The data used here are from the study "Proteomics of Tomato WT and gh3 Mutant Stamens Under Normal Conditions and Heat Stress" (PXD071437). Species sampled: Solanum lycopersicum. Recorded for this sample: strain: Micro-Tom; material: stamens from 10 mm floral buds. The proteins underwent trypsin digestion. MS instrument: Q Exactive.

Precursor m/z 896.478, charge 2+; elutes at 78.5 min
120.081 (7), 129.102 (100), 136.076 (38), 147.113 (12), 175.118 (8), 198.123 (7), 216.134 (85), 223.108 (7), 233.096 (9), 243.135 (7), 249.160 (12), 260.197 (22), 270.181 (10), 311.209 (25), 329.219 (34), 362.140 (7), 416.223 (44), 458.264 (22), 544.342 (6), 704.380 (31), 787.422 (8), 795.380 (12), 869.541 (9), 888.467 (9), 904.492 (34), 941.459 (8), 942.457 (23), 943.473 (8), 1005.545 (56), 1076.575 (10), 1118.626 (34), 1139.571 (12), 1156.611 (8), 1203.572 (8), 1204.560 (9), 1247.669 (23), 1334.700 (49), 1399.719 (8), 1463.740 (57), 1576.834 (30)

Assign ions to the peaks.
147.113: y1 +K; 260.197: y2 +L; 544.342: y5 +NGI; 704.380: y6 +C[+57.0215]; 904.492: y8 +SI; 1005.545: y9 +T; 1118.626: y10 +L; 1247.669: y11 +E; 1334.700: y12 +S; 1463.740: y13 +E; 1576.834: y14 +I; 216.134: b2 +SK; 329.219: b3 +I; 458.264: b4 +E; 787.422: b7 +SEL; 888.467: b8 +T; 129.102: y1-H2O; 198.123: b2-H2O; 311.209: b3-H2O; 243.135: internal IE

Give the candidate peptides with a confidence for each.
SKIESELTSIC[+57.0215]NGILK
Confidence in the match: 99%

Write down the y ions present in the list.
y1, y2, y5, y6, y8, y9, y10, y11, y12, y13 and y14.

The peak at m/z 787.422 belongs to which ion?
mz=787.422; ion=b7; description=the first 7 residues (SKIESEL), charge 1+

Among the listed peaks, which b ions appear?
b2, b3, b4, b7 and b8.